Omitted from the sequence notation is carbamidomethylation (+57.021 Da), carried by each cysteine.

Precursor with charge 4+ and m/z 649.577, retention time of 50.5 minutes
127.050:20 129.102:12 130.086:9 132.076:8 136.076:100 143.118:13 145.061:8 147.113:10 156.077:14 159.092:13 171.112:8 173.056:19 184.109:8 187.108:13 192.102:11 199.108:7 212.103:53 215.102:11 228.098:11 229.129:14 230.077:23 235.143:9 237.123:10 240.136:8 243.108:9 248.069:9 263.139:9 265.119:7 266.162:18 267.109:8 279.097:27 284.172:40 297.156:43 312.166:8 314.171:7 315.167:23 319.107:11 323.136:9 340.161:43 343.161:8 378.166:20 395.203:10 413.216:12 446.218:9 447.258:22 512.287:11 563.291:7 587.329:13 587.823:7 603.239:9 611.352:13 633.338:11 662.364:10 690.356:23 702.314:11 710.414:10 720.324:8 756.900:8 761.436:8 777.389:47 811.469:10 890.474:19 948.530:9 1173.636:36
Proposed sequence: GDGLYDVVYTPNQPGAHTVVVEHK
ID confidence: 99%
Assignments:
- y1, 147.113
- y2, 284.172
- y3, 413.216
- y4, 512.287
- y5, 611.352
- y6, 710.414
- y7, 811.469
- y8, 948.530
- y11, 1173.636
- y11^2, 587.329
- y14^2, 756.900
- b2, 173.056
- b3, 230.077
- b4, 343.161
- b7, 720.324
- y1-H2O, 129.102
- y1-NH3, 130.086
- y2-H2O, 266.162
- y3-H2O, 395.203
- b6-H2O, 603.239
- b7-H2O, 702.314
- a2, 145.061
- a4, 315.167
- int(DVV), 314.171
- int(PNQ), 340.161
- int(YDV), 378.166
- int(PGAHTV), 563.291
- Y immonium, 136.076

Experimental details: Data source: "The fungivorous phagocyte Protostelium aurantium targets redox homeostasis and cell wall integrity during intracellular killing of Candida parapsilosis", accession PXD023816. Species listed for the study: Lodderomyces parapsilosis and Planoprotostelium fungivorum. The study examines how the fungivorous amoeba Protostelium aurantium kills the pathogenic yeast Candida parapsilosis. Intracellular vesicles (cytoplasmic granules) of amoebae fed on C. parapsilosis were isolated, acid-extracted and analysed by proteomics to identify fungolytic vesicular proteins. Experimental condition: material: amoeba trophozoite cytoplasmic granules; medium: 2 mM phosphate buffer with Candida parapsilosis as food; extract: 2% acetic acid extract of membrane pellet, 10 kDa concentrated. Proteins were digested with trypsin. What were the spectra measured on? Q Exactive HF.